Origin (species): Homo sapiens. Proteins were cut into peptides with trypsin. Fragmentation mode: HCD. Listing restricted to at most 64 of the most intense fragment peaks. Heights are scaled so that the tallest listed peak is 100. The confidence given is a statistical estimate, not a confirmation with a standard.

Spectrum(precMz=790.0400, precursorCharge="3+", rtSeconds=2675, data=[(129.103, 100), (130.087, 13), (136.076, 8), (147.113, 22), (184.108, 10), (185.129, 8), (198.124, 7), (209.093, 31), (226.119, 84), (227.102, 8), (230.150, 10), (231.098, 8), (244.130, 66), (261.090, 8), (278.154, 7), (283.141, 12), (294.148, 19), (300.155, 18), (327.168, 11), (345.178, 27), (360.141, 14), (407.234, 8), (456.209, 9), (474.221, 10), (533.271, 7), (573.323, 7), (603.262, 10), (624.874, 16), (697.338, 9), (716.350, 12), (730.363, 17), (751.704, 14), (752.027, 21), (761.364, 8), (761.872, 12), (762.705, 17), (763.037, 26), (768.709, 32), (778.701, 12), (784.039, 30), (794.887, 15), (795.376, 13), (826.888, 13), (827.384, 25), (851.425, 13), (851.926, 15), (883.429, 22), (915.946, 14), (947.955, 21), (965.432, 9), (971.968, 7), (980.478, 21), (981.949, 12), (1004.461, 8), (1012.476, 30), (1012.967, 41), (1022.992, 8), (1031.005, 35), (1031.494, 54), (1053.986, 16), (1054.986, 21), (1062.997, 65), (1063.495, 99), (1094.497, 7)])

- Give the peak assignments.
  147.113 is y1; 294.148 is y2; 407.234 is y3; 761.364 is y12^2+; 826.888 is y13^2+; 883.429 is y14^2+; 947.955 is y15^2+; 1012.476 is y16^2+; 1062.997 is y17^2+; 751.704 is y18^3+; 244.130 is b2; 345.178 is b3; 474.221 is b4; 603.262 is b5; 716.350 is b6; 129.103 is y1-H2O; 130.087 is y1-NH3; 230.150 is y2-CH4SO; 794.887 is y13-CH4SO^2+; 851.425 is y14-CH4SO^2+; 915.946 is y15-CH4SO^2+; 980.478 is y16-CH4SO^2+; 1053.986 is y17-H2O^2+; 226.119 is b2-H2O; 227.102 is b2-NH3; 327.168 is b3-H2O; 456.209 is b4-H2O; 768.709 is precursor-CH4SO^3+; 784.039 is precursor-H2O^3+; 360.141 is TEE internal; 761.872 is y12^2+ 13C; 827.384 is y13^2+ 13C; 851.926 is y14-CH4SO^2+ 13C; 1063.495 is y17^2+ 13C

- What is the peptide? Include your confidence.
  DKTEELMELTDEQRNELM(+15.99)K, 0.95